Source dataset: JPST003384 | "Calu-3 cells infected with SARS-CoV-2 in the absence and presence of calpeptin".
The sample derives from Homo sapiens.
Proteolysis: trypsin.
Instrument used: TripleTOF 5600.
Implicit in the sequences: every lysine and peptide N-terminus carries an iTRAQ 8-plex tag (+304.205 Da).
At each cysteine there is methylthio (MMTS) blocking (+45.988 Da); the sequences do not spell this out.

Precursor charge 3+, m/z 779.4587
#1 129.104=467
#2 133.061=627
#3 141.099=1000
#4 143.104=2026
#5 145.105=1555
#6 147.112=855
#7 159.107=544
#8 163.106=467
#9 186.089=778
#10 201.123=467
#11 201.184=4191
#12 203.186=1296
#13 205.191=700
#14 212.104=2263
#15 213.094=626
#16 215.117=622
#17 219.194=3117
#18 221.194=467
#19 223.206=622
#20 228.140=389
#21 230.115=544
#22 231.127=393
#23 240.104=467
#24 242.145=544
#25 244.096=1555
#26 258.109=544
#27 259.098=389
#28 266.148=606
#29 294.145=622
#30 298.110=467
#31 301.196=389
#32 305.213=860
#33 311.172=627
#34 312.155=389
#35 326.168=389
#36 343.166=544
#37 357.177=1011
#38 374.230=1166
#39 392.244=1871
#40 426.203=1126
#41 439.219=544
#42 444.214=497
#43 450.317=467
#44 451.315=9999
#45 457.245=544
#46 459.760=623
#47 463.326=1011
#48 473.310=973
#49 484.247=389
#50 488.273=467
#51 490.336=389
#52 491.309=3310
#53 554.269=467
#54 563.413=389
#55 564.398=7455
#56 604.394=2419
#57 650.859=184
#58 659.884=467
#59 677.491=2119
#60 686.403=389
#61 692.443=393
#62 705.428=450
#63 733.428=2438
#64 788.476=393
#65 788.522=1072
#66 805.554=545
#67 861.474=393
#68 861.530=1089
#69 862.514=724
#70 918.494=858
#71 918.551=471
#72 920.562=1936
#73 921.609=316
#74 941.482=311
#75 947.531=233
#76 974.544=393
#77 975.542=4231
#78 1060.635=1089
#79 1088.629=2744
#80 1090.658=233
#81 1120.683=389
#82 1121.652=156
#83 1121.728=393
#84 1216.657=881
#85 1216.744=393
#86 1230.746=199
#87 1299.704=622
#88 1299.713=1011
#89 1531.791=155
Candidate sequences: {"SVIEQGGIQTVDQLIK": "99%"}
Modified residues: only the fixed ones
Molecular formula: C89[13C]14H178N26[15N]2O32
Calculated mass: 2335.3572 Da
Intensity explained: 50%
Bonds covered: 12 of 15
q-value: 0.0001
Protein's organism: Homo sapiens
Neutral mass: 2335.354 Da
Order not shown by the fragments: Q5-G7, T10-V11
Annotated peaks: 186.089 -> internal-QG; 201.123 -> internal-TV; 258.109 -> internal-EQ; 305.213 -> intact tag; 357.177 -> internal-DQL; 392.244 -> b(1); 451.315 -> y(1); 463.326 -> a(2); 473.310 -> b(2)-H2O; 491.309 -> b(2); 564.398 -> y(2); 604.394 -> b(3); 677.491 -> y(3); 733.428 -> b(4); 788.522 -> y(4)-NH3; 805.554 -> y(4); 920.562 -> y(5); 975.542 -> b(7); 1088.629 -> b(8); 1120.683 -> y(7); 1230.746 -> y(8)-H2O; 1299.713 -> b(10)-H2O